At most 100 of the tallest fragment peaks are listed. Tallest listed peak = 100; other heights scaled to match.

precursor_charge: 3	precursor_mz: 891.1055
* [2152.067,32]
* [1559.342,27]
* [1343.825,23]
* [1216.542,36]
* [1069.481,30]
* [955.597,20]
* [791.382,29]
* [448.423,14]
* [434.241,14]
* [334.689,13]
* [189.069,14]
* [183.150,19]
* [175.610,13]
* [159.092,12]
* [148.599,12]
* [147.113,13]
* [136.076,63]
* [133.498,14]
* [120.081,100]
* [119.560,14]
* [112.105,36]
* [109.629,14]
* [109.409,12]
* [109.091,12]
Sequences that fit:
- MGVTPLVGQIASSDVFYDDLETWK 90%
Formula: C121H183N27O39S; Theoretical neutral mass: 2670.2887 Da; Error: +2.2 ppm; Intensity explained: 53%; Bonds covered: 6 of 23; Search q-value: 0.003; Protein: Uridine phosphorylase (deoD, S6A9A9); Measured neutral mass: 2670.295 Da; Order not shown by the fragments: M1-G2, V3-V15, Y17-D18, D19-E21, T22-W23
What each peak is: 147.113 = y1, 434.241 = y3, 791.382 = y6, 1069.481 = y8, 1216.542 = y9, 189.069 = b2, 120.081 = imm(F), 136.076 = imm(Y), 159.092 = imm(W)

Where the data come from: Sample conditions: organism: Treponema pedis; material: cell pellet. The digest was prepared with trypsin. These spectra were measured on Q Exactive.